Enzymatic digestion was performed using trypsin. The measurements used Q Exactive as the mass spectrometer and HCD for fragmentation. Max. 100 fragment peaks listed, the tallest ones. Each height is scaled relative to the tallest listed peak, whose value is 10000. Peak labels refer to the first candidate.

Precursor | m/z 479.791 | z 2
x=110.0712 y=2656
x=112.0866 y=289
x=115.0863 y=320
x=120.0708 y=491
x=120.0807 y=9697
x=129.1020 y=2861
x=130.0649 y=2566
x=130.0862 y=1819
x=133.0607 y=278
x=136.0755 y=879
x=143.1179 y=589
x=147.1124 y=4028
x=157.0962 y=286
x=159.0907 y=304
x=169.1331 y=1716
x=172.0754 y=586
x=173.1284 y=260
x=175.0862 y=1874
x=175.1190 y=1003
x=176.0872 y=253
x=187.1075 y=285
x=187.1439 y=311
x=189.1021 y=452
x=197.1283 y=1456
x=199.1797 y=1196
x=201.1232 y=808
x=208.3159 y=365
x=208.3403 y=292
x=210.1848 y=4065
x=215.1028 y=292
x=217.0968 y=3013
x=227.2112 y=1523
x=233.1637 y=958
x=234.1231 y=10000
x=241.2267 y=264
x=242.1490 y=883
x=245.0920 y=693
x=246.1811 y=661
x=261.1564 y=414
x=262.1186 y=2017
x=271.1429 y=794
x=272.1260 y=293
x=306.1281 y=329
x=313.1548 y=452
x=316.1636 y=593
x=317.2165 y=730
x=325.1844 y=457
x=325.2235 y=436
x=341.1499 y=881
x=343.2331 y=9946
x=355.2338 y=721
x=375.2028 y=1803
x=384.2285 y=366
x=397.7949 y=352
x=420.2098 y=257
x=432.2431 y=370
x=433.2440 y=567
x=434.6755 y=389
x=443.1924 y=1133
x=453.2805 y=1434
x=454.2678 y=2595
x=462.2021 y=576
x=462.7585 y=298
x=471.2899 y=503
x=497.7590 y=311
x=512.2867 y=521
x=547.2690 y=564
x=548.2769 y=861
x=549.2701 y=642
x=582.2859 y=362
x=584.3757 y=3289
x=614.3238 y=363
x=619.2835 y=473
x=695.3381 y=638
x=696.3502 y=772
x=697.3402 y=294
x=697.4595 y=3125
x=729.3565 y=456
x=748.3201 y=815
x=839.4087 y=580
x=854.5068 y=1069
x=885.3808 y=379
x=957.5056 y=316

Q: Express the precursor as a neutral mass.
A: It comes to 957.567 Da, via (m/z − 1.00728) × 2.

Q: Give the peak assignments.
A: 234.1231 = a2+, 343.2331 = y3+, 120.0807 = immonium F, 147.1124 = y1+, 584.3757 = y5+, 697.4595 = y6+, 129.1020 = y1-H2O+, 454.2678 = y4-NH3+, 262.1186 = b2+, 130.0862 = y1-NH3+, 375.2028 = b3+, 169.1331 = PV-CO internal, 197.1283 = PV internal, 453.2805 = y4-H2O+, 242.1490 = LQ internal, 355.2338 = LLQ internal, 245.0920 = b2-NH3+, 246.1811 = y2+, 471.2899 = y4+, 325.1844 = QPV internal, 325.2235 = y3-H2O+

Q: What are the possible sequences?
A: NFLLQPVK
Chance of being right: 0.99
Also possible: none found